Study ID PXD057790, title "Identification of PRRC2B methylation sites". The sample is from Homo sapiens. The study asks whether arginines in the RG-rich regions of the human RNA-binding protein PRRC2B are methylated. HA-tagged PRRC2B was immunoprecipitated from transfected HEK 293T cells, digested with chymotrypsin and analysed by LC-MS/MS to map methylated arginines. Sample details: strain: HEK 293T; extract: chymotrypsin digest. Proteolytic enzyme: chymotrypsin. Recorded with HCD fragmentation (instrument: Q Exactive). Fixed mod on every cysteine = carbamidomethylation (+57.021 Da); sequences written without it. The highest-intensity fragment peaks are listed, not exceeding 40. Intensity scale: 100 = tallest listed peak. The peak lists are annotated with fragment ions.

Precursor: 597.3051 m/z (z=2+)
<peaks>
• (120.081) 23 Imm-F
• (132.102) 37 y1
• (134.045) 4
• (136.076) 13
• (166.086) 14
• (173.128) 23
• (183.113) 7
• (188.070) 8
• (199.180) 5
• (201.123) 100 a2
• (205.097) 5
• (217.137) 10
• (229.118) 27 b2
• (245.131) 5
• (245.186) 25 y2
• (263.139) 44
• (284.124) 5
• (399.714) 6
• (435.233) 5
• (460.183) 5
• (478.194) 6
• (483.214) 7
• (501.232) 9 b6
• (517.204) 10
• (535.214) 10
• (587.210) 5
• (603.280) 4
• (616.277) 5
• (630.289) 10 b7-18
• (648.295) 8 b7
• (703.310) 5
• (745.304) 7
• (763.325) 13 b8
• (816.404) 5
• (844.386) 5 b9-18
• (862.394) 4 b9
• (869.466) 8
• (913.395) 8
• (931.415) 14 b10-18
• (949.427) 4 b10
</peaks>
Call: DLGGGTFDVSIL (prob. 50%); else DLGGGTFDVSLL (prob. 50%)
These differ only by I and L, which have the same mass.
Measured neutral mass: 1192.596 Da